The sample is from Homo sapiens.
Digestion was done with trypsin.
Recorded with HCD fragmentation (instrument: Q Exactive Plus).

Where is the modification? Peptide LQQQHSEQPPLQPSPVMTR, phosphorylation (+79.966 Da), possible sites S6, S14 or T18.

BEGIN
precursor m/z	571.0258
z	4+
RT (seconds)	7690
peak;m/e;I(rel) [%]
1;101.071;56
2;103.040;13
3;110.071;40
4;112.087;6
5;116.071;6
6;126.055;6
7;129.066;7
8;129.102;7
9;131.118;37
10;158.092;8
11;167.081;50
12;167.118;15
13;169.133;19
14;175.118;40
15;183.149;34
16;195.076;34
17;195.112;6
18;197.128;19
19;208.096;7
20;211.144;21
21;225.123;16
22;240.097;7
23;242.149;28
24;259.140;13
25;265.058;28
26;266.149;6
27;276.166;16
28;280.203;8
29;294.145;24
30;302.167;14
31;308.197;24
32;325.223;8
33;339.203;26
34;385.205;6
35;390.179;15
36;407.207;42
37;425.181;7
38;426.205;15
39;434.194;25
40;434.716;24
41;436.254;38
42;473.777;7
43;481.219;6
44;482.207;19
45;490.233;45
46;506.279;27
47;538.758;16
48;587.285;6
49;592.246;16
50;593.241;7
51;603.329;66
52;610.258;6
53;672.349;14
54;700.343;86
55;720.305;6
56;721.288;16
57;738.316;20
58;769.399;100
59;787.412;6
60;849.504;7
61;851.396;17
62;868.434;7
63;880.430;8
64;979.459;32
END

Modification at S14 explains y3 at 407.207, y4 at 506.279 and y5 at 603.329; modification at T18 does not. When tested against y7++ at 434.194, b8++ at 490.233 and b8 at 979.459, the placement at S14 holds and the placement at S6 does not. The peptide is LQQQHSEQPPLQPS(ph)PVMTR; the site is S14.

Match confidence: 99%
Explained peaks: y7-H3PO4 = 769.399, y5 = 603.329, Q immonium = 101.071, b8++ = 490.233, y3 = 407.207, y1 = 175.118, H immonium = 110.071, internal QPPL = 436.254, internal PL-CO = 183.149, b8 = 979.459, internal PS(ph) = 265.058, b2 = 242.149, y4 = 506.279, internal PLQ = 339.203, y7++ = 434.194, internal PPL = 308.197, internal PL = 211.144, internal PV-CO = 169.133, internal PV = 197.128, b7 = 851.396, b2-NH3 = 225.123, y2 = 276.166, b9++ = 538.758, internal PP-CO = 167.118, b7++ = 426.205, y3-NH3 = 390.179, y6-H3PO4 = 672.349, y5++ = 302.167, y2-NH3 = 259.140, y1-NH3 = 158.092, y7-H3PO4++ = 385.205, internal QQHS = 481.219, b10++ = 587.285, R-NH3 immonium = 112.087, internal PP = 195.112